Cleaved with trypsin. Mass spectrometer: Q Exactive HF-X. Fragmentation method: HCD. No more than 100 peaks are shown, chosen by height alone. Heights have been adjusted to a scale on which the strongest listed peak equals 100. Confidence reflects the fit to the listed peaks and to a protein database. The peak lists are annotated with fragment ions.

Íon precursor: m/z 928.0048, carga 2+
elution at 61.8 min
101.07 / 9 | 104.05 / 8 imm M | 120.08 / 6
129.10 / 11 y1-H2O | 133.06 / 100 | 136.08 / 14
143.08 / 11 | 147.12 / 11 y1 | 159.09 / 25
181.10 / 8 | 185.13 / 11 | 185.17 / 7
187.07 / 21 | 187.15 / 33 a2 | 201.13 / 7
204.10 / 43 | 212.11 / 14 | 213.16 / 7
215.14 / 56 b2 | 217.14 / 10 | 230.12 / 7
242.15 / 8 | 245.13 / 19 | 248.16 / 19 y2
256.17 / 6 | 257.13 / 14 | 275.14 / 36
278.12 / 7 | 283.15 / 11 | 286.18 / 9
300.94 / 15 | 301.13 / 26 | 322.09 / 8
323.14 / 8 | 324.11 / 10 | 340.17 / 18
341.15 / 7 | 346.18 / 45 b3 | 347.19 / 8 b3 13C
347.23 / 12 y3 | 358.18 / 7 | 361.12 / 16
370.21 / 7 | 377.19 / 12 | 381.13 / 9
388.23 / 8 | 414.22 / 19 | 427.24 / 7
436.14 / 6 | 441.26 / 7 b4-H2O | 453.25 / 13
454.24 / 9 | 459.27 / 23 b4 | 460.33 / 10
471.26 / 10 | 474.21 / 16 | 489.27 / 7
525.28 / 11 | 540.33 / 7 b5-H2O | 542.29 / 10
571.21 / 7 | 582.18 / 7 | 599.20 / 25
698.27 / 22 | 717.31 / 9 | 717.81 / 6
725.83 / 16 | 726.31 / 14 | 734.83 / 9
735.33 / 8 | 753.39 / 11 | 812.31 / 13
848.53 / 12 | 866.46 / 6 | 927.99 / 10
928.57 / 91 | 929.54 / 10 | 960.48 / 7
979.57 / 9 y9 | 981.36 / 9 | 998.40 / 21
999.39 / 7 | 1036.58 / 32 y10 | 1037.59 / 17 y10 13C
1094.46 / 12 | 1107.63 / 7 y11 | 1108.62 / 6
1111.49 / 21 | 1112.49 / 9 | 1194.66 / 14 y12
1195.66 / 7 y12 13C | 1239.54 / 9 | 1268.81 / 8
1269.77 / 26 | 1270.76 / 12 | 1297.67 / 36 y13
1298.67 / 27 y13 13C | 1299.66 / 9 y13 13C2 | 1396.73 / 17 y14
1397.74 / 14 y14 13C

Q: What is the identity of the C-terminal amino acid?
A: K = lysine.

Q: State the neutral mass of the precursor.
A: The neutral mass is 1853.995 Da, from (m/z − 1.00728) × 2.

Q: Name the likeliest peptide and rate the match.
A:
#1 TIMLVCSAGMSTSLLVTK [0.99]

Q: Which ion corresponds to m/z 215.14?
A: m/z 215.14 represents b2, namely the first 2 residues (TI), charge 1+.

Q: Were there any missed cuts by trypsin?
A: No, none.